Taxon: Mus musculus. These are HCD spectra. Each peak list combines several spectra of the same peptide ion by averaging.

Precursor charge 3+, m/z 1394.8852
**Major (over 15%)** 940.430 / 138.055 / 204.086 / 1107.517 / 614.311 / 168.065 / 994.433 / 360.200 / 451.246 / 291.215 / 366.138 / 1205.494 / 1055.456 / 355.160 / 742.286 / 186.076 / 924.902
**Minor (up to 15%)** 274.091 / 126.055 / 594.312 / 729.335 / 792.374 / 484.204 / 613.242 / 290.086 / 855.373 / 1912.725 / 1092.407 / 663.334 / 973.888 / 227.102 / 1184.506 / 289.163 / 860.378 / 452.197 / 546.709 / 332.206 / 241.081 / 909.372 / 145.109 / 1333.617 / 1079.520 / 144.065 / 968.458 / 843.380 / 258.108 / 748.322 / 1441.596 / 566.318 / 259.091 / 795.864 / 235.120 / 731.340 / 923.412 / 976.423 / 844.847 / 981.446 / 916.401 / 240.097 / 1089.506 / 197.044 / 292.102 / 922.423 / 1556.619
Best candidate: (itraq4)-GSAPHS(ph)ESDIPEQEEEILGS(ph)DDDEQEDPNDYC(cam)K(itraq4) (75%); or (itraq4)-GSAPHSES(ph)DIPEQEEEILGS(ph)DDDEQEDPNDYC(cam)K(itraq4) (25%)
Taxon: Mus musculus
Assignments, taking the likeliest candidate: 940.430 -> y6, 1107.517 -> b10-H3PO4, 614.311 -> y3, 994.433 -> b9-H3PO4, 360.200 -> b3, 451.246 -> y2, 291.215 -> y1, 1205.494 -> b10, 1055.456 -> y7, 355.160 -> int. PEQ, 742.286 -> int. PEQEEE, 924.902 -> b16-H3PO4(2+), 594.312 -> b5, 729.335 -> y4, 792.374 -> b7-H3PO4, 484.204 -> int. PEQE, 613.242 -> int. PEQEE, 1912.725 -> y15-H3PO4, 1092.407 -> b9, 663.334 -> b6-H3PO4, 973.888 -> b16(2+), 227.102 -> int. PE, 1184.506 -> y8, 289.163 -> b2, 860.378 -> b15-H3PO4(2+), 546.709 -> b9(2+), 332.206 -> a3, 241.081 -> int. EE-H2O, 909.372 -> b15(2+), 145.109 -> whole tag, 1333.617 -> b12-H3PO4, 843.380 -> y5, 258.108 -> int. EQ, 1441.596 -> y10, 566.318 -> a5, 259.091 -> int. EE, 795.864 -> b14-H3PO4(2+), 235.120 -> int. PH, 731.340 -> b13-H3PO4(2+), 923.412 -> y6-NH3, 844.847 -> b14(2+), 981.446 -> b17-H3PO4(2+), 240.097 -> int. EQ-H2O, 922.423 -> y6-H2O, 1556.619 -> y11